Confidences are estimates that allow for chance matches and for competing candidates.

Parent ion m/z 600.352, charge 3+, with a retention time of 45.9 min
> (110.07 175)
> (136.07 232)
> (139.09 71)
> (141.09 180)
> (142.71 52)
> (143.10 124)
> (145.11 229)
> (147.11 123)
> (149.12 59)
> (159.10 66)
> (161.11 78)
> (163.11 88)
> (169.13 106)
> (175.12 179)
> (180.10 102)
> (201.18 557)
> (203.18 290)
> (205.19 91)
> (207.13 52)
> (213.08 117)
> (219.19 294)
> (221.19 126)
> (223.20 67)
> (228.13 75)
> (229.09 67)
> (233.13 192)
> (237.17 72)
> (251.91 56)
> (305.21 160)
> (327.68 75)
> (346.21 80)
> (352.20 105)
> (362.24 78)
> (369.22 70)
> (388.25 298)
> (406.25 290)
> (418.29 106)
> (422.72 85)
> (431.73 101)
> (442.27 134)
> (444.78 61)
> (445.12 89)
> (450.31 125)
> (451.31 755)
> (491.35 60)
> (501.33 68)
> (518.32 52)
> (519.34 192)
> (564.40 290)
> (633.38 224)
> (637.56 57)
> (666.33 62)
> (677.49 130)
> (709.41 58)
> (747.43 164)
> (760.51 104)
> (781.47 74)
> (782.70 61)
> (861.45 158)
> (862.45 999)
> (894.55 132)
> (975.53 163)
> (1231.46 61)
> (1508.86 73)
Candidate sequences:
1. (+304.21)-TLNNDIM(+15.99)LIK(+304.21), confident, 99%
Molecular formula: C65[13C]14H139N19[15N]2O23S | Explained intensity: 37% | Observed mass: 1798.034 Da
Fragment matches:
intact tag	305.21
b1	406.25
y1	451.31
a2	491.35
b2-18	501.33
b2	519.34
y2	564.40
b3	633.38
y3	677.49
b4	747.43
y4-64	760.51
b5	862.45
b6	975.53

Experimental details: Sample: Rattus rattus. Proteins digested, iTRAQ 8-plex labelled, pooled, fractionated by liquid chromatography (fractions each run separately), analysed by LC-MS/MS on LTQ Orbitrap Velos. Sample details: material: INS-1E insulinoma cells; strain: INS-1E. Protein digestion was performed with trypsin. MS2 spectra: HCD, acquired on LTQ Orbitrap Velos.